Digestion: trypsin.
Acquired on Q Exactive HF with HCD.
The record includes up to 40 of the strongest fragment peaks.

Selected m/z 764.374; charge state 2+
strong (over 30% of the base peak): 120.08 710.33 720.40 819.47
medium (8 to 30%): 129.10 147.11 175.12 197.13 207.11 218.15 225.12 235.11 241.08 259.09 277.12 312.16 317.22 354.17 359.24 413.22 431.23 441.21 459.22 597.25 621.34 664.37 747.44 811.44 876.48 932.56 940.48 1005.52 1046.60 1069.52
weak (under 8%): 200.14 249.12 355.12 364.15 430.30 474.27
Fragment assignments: 147.11 -> y1 | 218.15 -> y2 | 317.22 -> y3 | 430.30 -> y4 | 664.37 -> y6 | 811.44 -> y7 | 940.48 -> y8 | 1069.52 -> y9 | 225.12 -> b2 | 312.16 -> b3 | 459.22 -> b4 | 129.10 -> y1-H2O | 200.14 -> y2-H2O | 747.44 -> y7-CH4SO | 876.48 -> y8-CH4SO | 1005.52 -> y9-CH4SO | 207.11 -> b2-H2O | 441.21 -> b4-H2O | 197.13 -> a2 | 431.23 -> a4 | 235.11 -> int(SF) | 241.08 -> int(EE-H2O) | 249.12 -> int(FE-CO) | 259.09 -> int(EE) | 277.12 -> int(FE) | 364.15 -> int(SFE) | 120.08 -> imm. F
Potential peptides:
1. [Gln->pyro-Glu]-QLSFEEFSM[Oxidation]LVAK	0.99
Mods: cyclisation to pyroglutamate on the N-terminus and oxidation on M9
Molecular formula: C70H106N14O22S
Monoisotopic mass: 1526.7327 Da
Intensity explained: 64%
Bonds covered: 10 of 12
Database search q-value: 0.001
Observed mass: 1526.733 Da